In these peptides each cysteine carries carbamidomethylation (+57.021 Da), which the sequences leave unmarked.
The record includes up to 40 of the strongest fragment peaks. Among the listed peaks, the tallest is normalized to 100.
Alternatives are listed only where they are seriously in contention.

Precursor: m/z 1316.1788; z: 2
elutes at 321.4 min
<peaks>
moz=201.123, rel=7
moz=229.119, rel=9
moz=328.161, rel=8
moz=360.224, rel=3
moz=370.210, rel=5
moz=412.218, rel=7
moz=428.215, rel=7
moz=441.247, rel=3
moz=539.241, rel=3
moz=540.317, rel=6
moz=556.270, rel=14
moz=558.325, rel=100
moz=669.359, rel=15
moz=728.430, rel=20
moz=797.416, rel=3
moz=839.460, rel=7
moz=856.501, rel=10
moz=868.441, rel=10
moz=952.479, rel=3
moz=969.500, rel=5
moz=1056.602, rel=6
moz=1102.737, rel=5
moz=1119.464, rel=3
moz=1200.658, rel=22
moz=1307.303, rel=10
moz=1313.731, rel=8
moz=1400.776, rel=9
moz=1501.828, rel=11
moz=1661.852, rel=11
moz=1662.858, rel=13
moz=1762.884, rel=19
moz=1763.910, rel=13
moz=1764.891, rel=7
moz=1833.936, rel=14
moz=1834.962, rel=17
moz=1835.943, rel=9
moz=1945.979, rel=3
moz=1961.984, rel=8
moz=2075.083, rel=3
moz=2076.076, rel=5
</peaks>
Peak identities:
558.325 → y5
1200.658 → y12
728.430 → y7
1762.884 → y17
669.359 → b6
556.270 → b5
1833.936 → y18
1662.858 → y16 isotope
1661.852 → y16
1501.828 → y15
856.501 → y8
868.441 → b8
1400.776 → y14
229.119 → b2
328.161 → internal-AQQ
1313.731 → y13
1961.984 → y19
412.218 → internal-PTNV
428.215 → b4
201.123 → a2
839.460 → y8-NH3
540.317 → y5-H2O
1056.602 → y10
969.500 → b9
370.210 → internal-QQL
2076.076 → y20 isotope
360.224 → y3
441.247 → internal-IAQQ
539.241 → b5-NH3
952.479 → b9-NH3
797.416 → b7
2075.083 → y20
What it could be:
- DIAQQLQATCTSLGSSIQGLPTNVK isolated at M+1 (90%)
Elemental formula: C110H188N32O40S
Calculated mass: 2629.3381 Da
Intensity explained: 85%
From protein: Perilipin-3 (PLIN3, O60664)
Position in protein: 332-356
Taxon: Homo sapiens
Precursor neutral mass: 2630.343 Da (M+1 peak)

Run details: organism=Homo sapiens. The peptides come from proteins digested with trypsin. The experiment used HCD for fragmentation.